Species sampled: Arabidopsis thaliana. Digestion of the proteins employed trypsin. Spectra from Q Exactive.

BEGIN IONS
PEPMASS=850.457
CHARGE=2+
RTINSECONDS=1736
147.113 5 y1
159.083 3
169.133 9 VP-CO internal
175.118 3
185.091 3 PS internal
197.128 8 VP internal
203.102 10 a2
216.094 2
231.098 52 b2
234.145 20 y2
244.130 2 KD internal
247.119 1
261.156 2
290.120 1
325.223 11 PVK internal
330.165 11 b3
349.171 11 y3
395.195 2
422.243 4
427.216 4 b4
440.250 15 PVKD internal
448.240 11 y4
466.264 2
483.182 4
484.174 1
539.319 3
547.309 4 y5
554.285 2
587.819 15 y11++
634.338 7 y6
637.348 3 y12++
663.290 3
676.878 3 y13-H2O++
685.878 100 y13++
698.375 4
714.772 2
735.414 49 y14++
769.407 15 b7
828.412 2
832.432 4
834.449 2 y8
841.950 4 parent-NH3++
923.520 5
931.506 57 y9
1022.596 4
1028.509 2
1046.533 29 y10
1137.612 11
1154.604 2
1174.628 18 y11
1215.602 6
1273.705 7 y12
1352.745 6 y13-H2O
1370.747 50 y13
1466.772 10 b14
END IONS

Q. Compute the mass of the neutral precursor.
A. 1698.899 Da; that is (m/z − 1.00728) times 2.

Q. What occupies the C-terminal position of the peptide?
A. Lysine [K].

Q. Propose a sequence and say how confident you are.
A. TEVPVKDPSLSVVDSK
Est. probability: 99%

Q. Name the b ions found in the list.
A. b2, b3, b4, b7 and b14.

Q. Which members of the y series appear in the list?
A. y1, y2, y3, y4, y5, y6, y8, y9, y10, y11, y12, y13 and y14.